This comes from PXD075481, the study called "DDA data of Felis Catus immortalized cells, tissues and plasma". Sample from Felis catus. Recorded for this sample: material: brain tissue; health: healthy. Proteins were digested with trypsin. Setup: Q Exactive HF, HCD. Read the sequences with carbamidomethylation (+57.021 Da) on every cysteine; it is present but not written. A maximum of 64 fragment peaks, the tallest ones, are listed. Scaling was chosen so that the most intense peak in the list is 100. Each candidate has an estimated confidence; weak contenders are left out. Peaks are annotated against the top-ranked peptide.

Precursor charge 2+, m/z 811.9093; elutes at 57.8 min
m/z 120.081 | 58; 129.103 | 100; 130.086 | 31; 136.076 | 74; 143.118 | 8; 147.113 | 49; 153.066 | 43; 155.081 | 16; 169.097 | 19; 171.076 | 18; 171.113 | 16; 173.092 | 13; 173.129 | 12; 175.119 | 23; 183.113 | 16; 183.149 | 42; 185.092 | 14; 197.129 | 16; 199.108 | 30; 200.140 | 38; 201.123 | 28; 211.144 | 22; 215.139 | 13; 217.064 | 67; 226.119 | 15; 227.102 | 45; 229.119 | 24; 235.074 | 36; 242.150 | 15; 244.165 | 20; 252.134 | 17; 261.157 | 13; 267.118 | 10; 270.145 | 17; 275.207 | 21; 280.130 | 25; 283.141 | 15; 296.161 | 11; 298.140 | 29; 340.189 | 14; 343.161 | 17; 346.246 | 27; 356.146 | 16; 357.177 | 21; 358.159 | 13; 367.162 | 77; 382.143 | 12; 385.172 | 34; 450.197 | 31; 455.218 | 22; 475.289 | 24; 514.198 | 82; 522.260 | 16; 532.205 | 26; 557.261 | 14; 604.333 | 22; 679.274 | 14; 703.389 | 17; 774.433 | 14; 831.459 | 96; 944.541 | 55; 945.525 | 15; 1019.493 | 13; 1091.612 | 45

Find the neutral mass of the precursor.
The calculation (m/z − 1.00728) × 2 returns 1621.804 Da.

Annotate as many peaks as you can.
  147.113 y1+ +K
  275.207 y2+ +K
  346.246 y3+ +A
  475.289 y4+ +E
  604.333 y5+ +E
  703.389 y6+ +V
  774.433 y7+ +A
  831.459 y8+ +G
  944.541 y9+ +L
  1091.612 y10+ +F
  298.140 b3+ +(pyro)-QSV
  385.172 b4+ +S
  532.205 b5+ +M(ox)
  679.274 b6+ +F
  1019.493 b10+
  129.103 y1-H2O+
  130.086 y1-NH3+
  280.130 b3-H2O+
  367.162 b4-H2O+
  514.198 b5-H2O+
  171.076 a2+
  270.145 a3+
  357.177 a4+
  143.118 int(LG-CO)
  171.113 int(LG)
  200.140 int(AK)
  201.123 int(VE-CO)
  217.064 int(SM(ox)-H2O)
  229.119 int(VE)
  235.074 int(SM(ox))
  242.150 int(LGA)
  358.159 int(VEE)
  382.143 int(SM(ox)F)
  120.081 Imm-F

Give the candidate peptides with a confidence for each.
(pyro)-QSVSM(ox)FLGAVEEAKK
Assignment confidence: confident, 99%

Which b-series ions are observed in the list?
b3, b4, b5, b6 and b10.

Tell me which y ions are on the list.
y1, y2, y3, y4, y5, y6, y7, y8, y9 and y10.

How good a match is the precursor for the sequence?
+1.2 ppm, based on a calculated m/z of 811.9084.